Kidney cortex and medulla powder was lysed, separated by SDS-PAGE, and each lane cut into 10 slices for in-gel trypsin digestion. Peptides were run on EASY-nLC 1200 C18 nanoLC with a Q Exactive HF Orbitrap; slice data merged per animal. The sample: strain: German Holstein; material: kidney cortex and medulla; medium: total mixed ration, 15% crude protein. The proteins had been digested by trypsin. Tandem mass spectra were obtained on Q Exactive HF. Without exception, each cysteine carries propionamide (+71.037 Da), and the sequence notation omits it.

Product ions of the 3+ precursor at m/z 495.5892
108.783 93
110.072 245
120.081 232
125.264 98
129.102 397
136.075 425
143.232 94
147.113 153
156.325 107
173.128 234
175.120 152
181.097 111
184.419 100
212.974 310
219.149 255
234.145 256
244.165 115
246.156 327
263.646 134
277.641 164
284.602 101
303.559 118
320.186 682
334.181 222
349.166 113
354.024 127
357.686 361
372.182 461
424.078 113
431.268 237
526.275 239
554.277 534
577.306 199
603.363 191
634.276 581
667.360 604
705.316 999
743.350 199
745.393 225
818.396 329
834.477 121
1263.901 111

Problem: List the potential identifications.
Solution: LGM(+15.99)HVIIAGNNDSK
Certainty: 0.99

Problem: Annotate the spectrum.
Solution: 110.072 immonium H, 129.102 y1-H2O, 147.113 y1, 234.145 y2, 277.641 b5 2+, 334.181 b6 2+, 349.166 y3, 554.277 b5, 603.363 b6-CH4SO, 634.276 y6, 667.360 b6, 705.316 y7, 818.396 y8

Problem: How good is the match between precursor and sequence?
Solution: Since the calculated m/z is 495.5890, the error works out to +0.3 ppm.

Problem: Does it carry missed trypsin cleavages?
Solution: No.

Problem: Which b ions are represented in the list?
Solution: b5 and b6.